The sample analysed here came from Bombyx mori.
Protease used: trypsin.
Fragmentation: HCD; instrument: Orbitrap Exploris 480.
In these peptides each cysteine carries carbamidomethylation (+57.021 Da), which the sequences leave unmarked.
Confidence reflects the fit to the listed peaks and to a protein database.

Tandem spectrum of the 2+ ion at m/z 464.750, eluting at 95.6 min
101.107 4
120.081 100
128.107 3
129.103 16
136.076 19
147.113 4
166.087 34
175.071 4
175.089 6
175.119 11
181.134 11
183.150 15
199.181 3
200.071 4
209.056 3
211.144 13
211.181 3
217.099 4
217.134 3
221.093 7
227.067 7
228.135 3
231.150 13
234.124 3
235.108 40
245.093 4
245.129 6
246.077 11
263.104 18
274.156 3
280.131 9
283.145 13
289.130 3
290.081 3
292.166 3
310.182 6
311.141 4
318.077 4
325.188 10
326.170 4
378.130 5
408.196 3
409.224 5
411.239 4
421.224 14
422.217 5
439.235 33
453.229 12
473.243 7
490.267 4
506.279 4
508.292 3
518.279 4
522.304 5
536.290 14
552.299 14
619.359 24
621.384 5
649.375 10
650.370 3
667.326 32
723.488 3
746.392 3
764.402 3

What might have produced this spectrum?
KYFPLNF (fairly confident)

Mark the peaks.
166.087 (y1 +F), 280.131 (y2 +N), 490.267 (y4 +PL), 292.166 (b2 +KY), 439.235 (b3 +F), 536.290 (b4 +P), 649.375 (b5 +L), 325.188 (b5++), 263.104 (y2-NH3), 473.243 (y4-NH3), 274.156 (b2-H2O), 421.224 (b3-H2O), 518.279 (b4-H2O), 746.392 (b6-NH3), 101.107 (a1), 411.239 (a3), 508.292 (a4), 183.150 (PL-CO internal), 211.144 (PL internal), 217.134 (FP-CO internal), 228.135 (LN internal), 245.129 (FP internal), 283.145 (YF-CO internal), 311.141 (YF internal), 408.196 (YFP internal), 120.081 (Imm-F), 136.076 (Imm-Y)

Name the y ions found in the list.
y1, y2 and y4.